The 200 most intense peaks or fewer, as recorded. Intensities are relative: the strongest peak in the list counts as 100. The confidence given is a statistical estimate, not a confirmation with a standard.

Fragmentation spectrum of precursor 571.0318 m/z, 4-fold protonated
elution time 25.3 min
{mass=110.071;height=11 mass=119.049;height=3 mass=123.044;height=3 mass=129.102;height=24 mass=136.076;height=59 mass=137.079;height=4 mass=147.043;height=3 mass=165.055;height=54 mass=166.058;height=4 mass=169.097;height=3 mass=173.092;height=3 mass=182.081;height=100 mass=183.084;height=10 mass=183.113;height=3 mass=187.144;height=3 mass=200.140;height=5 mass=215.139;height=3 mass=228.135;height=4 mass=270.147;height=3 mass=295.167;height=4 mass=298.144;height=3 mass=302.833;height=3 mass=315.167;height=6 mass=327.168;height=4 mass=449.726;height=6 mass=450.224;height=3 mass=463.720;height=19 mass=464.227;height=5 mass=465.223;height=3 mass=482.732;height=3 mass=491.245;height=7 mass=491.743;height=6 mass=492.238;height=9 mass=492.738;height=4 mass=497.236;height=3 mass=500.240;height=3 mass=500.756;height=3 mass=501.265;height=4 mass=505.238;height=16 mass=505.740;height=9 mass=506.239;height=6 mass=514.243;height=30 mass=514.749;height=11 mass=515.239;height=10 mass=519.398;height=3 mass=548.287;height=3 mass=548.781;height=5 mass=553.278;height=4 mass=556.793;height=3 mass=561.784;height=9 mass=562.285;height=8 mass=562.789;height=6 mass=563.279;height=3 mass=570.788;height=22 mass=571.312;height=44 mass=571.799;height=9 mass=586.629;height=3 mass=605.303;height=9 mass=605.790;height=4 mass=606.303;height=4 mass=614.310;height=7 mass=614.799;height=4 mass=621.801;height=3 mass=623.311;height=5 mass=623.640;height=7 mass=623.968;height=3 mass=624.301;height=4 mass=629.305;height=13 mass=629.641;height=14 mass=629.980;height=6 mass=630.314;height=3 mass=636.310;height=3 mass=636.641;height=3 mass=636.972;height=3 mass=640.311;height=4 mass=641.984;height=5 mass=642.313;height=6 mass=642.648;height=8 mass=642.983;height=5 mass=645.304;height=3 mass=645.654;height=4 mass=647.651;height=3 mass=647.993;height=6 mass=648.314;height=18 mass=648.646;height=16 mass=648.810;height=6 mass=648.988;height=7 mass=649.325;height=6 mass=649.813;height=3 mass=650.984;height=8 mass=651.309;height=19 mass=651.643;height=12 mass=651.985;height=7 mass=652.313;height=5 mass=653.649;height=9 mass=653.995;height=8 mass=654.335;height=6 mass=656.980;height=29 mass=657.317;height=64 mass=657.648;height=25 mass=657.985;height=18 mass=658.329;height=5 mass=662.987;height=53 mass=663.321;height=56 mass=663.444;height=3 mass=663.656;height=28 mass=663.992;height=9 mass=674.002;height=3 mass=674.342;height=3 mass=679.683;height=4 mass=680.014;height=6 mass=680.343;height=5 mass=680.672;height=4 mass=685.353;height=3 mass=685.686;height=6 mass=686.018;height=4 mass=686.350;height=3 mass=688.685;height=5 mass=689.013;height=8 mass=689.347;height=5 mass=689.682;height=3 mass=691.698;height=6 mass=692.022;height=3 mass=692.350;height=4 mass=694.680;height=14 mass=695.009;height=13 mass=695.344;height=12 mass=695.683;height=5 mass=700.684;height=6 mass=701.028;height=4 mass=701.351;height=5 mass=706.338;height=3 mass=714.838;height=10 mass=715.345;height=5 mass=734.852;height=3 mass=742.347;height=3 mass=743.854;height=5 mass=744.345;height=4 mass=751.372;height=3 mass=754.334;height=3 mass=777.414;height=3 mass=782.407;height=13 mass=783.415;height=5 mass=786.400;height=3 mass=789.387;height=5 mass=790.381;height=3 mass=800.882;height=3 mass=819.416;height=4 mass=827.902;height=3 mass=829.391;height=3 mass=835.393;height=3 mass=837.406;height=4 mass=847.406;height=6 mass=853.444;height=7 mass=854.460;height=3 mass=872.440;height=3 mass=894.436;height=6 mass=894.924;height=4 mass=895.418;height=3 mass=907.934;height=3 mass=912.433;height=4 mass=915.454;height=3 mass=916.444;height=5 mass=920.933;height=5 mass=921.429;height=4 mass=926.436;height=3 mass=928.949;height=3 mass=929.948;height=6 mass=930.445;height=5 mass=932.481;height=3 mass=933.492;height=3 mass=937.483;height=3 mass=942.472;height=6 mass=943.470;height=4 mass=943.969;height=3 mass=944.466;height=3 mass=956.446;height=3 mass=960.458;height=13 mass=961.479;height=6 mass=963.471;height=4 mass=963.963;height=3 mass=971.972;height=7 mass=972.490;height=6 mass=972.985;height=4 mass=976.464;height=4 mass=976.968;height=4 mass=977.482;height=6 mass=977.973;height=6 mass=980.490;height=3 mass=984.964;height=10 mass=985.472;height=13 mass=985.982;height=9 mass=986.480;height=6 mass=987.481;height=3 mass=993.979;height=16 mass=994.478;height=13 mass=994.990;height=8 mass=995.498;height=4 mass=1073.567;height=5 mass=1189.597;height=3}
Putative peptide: KADSVSSNHTLSSNATRETLY [0.99]
Mods: none
Formula: C94H153N29O37
Monoisotopic mass: 2280.0982 Da
Mass error: -0.1 ppm
Residues whose order the peaks leave open: K1-A2, S4-V5, S7-H9, L11-S12, S13-N14, R17-E18
Peak labels:
182.081,y1
295.167,y2
782.407,y6
853.444,y7
847.406,y15++
200.140,b2
315.167,b3
501.265,b5
926.436,b9
463.720,b9++
514.243,b10++
614.310,b12++
714.838,b14++
800.882,b16++
629.305,b18+++
993.979,b19++
662.987,b19+++
700.684,b20+++
183.113,b2-NH3
298.144,b3-NH3
657.317,b7-H2O
505.238,b10-H2O++
561.784,b11-H2O++
605.303,b12-H2O++
605.790,b12-NH3++
984.964,b19-H2O++
173.092,int(AT)
187.144,int(TL-CO)
215.139,int(TL)
110.071,immonium H
136.076,immonium Y
137.079,immonium Y M+1
183.084,y1 M+1
505.740,b10-H2O++ M+1
506.239,b10-H2O++ M+2
514.749,b10++ M+1
562.285,b11-H2O++ M+1
562.789,b11-H2O++ M+2
629.641,b18+++ M+1
629.980,b18+++ M+2
630.314,b18+++ M+3
663.321,b19+++ M+1
663.656,b19+++ M+2
663.992,b19+++ M+3
715.345,b14++ M+1
783.415,y6 M+1
985.472,b19-H2O++ M+1
985.982,b19-H2O++ M+2
986.480,b19-H2O++ M+3
994.478,b19++ M+1

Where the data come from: Experimental condition: run type: standard. The method of fragmentation was HCD. Source: synthetic peptides.